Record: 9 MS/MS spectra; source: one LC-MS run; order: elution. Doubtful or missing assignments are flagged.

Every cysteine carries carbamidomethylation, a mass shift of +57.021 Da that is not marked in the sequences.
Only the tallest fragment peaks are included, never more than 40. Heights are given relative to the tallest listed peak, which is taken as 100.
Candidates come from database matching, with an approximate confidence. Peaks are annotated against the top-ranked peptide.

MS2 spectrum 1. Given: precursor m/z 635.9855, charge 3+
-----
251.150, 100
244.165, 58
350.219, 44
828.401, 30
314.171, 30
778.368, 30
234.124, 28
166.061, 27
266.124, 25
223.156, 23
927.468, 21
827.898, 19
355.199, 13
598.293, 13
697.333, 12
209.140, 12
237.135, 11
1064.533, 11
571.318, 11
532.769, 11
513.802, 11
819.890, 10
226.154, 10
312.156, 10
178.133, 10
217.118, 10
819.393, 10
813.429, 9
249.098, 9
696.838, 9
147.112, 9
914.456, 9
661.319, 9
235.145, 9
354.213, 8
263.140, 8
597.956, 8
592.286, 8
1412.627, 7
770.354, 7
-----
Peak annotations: y_1 at 147.112, y_2 at 244.165, y_5 at 571.318, y_7 at 813.429, y_8 at 927.468, y_9 at 1064.533, y_9²⁺ at 532.769, y_12²⁺ at 661.319, y_13²⁺ at 696.838, y_14²⁺ at 778.368, y_15²⁺ at 827.898, y_16³⁺ at 597.956, b_2 at 251.150, b_3 at 350.219, y_2-H2O at 226.154, y_3-H2O at 354.213, y_3-NH3 at 355.199, y_15-NH3²⁺ at 819.393, a_2 at 223.156, int HV-CO at 209.140, int VY-CO at 235.145, int HV at 237.135, int VY at 263.140, y_16³⁺ isotope at 598.293, y_15-NH3²⁺ isotope at 819.890, y_15²⁺ isotope at 828.401
Proposed peptides:
* LHVYAGAEHNNQAQQPK picked at isotope +1 [99%]
PTMs: none; Order not shown by the fragments: G6-E8, N11-Q12, A13-Q15

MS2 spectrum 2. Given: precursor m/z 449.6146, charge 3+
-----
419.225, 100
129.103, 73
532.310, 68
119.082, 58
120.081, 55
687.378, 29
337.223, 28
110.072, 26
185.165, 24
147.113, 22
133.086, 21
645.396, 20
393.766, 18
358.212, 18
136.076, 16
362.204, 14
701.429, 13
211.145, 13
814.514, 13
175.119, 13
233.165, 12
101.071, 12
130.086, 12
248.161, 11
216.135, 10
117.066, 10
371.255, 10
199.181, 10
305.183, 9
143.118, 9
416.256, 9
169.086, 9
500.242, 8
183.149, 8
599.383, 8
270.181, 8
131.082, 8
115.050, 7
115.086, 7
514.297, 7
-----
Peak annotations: y_1 at 147.113, y_2 at 248.161, y_3 at 305.183, y_4 at 362.204, y_5 at 419.225, y_6 at 532.310, y_7 at 645.396, b_2 at 216.135, b_6 at 701.429, b_7 at 814.514, y_1-H2O at 129.103, y_1-NH3 at 130.086, y_6-H2O at 514.297, int GG at 115.050, int PL-CO at 183.149, int PL at 211.145, int PLF at 358.212, immonium F at 120.081
Proposed peptides:
* SKKPLFLIGGGTK picked at isotope +1 [99%]
PTMs: none; Order not shown by the fragments: S1-K2, K3-F6

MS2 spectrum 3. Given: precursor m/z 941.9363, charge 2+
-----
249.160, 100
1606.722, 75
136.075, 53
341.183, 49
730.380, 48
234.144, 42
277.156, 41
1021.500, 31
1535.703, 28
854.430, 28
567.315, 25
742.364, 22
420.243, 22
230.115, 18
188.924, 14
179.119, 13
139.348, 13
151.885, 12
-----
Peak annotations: y_2 at 234.144, y_4 at 420.243, y_5 at 567.315, y_6 at 730.380, y_8 at 1021.500, y_14 at 1535.703, y_15 at 1606.722, b_2 at 277.156, a_2 at 249.160, immonium Y at 136.075
Proposed peptides:
* YIAGN[Deamidated]GGNNYQYFSVSK [70%]
* YIAGNGGNN[Deamidated]YQYFSVSK [10%]
* YIAGNGGN[Deamidated]NYQYFSVSK [5%]

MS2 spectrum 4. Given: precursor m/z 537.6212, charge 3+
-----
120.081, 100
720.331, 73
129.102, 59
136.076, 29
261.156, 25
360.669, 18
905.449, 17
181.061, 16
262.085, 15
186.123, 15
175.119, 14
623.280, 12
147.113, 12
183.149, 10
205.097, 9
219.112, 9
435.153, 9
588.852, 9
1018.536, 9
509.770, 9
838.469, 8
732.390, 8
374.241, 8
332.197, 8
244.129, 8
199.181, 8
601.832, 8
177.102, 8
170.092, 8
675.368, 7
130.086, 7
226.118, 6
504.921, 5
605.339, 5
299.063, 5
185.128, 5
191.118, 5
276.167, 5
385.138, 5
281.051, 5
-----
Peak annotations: none
Proposed peptides: none found

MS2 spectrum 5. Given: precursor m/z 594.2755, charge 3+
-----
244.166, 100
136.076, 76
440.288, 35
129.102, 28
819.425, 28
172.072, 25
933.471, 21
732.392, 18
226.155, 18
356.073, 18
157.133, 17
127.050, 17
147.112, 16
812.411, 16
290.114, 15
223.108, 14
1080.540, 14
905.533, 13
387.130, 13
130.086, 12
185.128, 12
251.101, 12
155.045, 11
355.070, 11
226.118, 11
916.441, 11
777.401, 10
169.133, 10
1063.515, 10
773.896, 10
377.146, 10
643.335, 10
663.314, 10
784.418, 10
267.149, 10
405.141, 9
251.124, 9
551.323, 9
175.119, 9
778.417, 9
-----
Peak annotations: y_1 at 147.112, y_2 at 244.166, y_4 at 440.288, y_6 at 732.392, y_7 at 819.425, y_8 at 933.471, y_9 at 1080.540, b_2 at 172.072, y_1-H2O at 129.102, y_1-NH3 at 130.086, y_2-H2O at 226.155, y_5-H2O at 551.323, y_8-NH3 at 916.441, y_9-NH3 at 1063.515, b_2-NH3 at 155.045, b_4-NH3 at 405.141, int YS-CO at 223.108, int YS at 251.101, immonium Y at 136.076
Proposed peptides:
* GNYSMFFNSYEPVPK picked at isotope +1 [99%]
PTMs: none; Order not shown by the fragments: G1-N2, Y3-F6, Y10-E11, P12-V13

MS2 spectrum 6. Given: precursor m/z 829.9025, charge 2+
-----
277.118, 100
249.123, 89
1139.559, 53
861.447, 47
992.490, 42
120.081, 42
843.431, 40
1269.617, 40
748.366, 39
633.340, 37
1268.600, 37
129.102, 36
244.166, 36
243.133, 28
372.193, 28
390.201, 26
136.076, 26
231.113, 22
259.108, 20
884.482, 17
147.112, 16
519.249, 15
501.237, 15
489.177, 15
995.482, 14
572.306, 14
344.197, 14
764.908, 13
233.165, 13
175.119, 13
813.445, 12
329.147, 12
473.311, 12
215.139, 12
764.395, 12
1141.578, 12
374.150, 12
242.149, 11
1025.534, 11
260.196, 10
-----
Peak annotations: y_1 at 147.112, y_2 at 260.196, y_4 at 473.311, y_5 at 633.340, y_6 at 748.366, y_7 at 861.447, y_8 at 992.490, y_9 at 1139.559, y_10 at 1268.600, b_2 at 277.118, b_3 at 390.201, b_4 at 519.249, y_1-H2O at 129.102, y_7-H2O at 843.431, b_2-H2O at 259.108, b_3-H2O at 372.193, b_4-H2O at 501.237, a_2 at 249.123, int IE-CO at 215.139, int IE at 243.133, int CNV at 374.150, int DCNV at 489.177, immonium F at 120.081
Proposed peptides:
* EFIEFMIDCNVLK picked at isotope +1 [99%]
PTMs: only the fixed ones; Order not shown by the fragments: E1-F2, N10-V11

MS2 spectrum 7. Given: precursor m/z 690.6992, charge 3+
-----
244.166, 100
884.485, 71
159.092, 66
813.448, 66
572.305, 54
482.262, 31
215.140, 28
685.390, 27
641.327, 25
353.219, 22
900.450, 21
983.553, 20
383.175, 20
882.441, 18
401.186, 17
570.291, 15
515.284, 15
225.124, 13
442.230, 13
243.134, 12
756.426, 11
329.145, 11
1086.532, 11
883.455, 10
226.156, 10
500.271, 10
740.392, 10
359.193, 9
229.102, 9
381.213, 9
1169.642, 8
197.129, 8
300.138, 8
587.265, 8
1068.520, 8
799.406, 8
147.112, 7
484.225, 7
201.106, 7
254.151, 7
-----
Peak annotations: y_1 at 147.112, y_2 at 244.166, y_3 at 359.193, y_5 at 515.284, y_6 at 572.305, y_7 at 685.390, y_8 at 756.426, y_9 at 813.448, y_10 at 884.485, y_11 at 983.553, y_12 at 1169.642, b_2 at 243.134, b_5 at 500.271, b_8 at 799.406, b_9 at 900.450, b_10 at 1086.532, y_2-H2O at 226.156, b_2-H2O at 225.124, b_4-H2O at 381.213, b_5-H2O at 482.262, b_9-H2O at 882.441, b_10-H2O at 1068.520, a_2 at 215.140, int PM-CO at 201.106, int PM at 229.102, int PMA at 300.138, int GGVD at 329.145, int TPMA at 401.186, int PMATW at 587.265, immonium W at 159.092
Proposed peptides:
* ELGVTPMATWVAGALGGVDPK picked at isotope +1 [99%]
PTMs: none; Order not shown by the fragments: E1-L2, G3-T5, P6-A8, G17-V18

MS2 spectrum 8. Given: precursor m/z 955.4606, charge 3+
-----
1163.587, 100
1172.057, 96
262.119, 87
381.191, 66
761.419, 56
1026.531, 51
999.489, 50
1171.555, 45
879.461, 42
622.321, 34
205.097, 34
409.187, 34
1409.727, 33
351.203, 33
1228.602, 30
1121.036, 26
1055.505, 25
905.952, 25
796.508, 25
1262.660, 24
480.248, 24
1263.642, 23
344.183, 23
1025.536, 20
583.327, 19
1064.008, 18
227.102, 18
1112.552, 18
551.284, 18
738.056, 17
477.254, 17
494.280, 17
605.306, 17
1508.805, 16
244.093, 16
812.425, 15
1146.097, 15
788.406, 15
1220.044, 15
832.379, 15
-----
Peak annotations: y_3 at 351.203, y_4 at 480.248, y_5 at 551.284, y_6 at 622.321, y_9 at 879.461, y_10 at 1026.531, y_11 at 1163.587, y_12 at 1262.660, y_13 at 1409.727, y_14 at 1508.805, y_15²⁺ at 812.425, y_19²⁺ at 999.489, y_20²⁺ at 1064.008, y_21²⁺ at 1121.036, y_22²⁺ at 1171.555, b_2 at 205.097, b_3 at 262.119, b_4 at 409.187, y_20-NH3²⁺ at 1055.505, b_6-H2O at 605.306, a_4 at 381.191, int NE at 244.093, y_22²⁺ isotope at 1172.057
Proposed peptides:
* GFGFITNESTGEDVFVHFSGIAAEGFK picked at isotope +1 [99%]
PTMs: none; Order not shown by the fragments: G1-F2, S9-E12, S19-I21, G25-K27

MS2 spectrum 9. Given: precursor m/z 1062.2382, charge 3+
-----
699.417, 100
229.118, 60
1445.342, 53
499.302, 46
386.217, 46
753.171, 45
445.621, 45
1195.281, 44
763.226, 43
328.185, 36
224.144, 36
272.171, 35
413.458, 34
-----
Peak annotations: y_2 at 272.171, y_3 at 386.217, y_4 at 499.302, y_6 at 699.417, b_2 at 229.118, b_3 at 328.185
Proposed peptides:
* DIVIFGAGGAATAILVQCALDGANSVTVINPR picked at isotope +1 [60%]

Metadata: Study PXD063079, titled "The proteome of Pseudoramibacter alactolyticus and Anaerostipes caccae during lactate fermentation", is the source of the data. The study's record names Anaerostipes caccae and Pseudoramibacter alactolyticus. Digestion: trypsin. Instrument and fragmentation method: Q Exactive, HCD.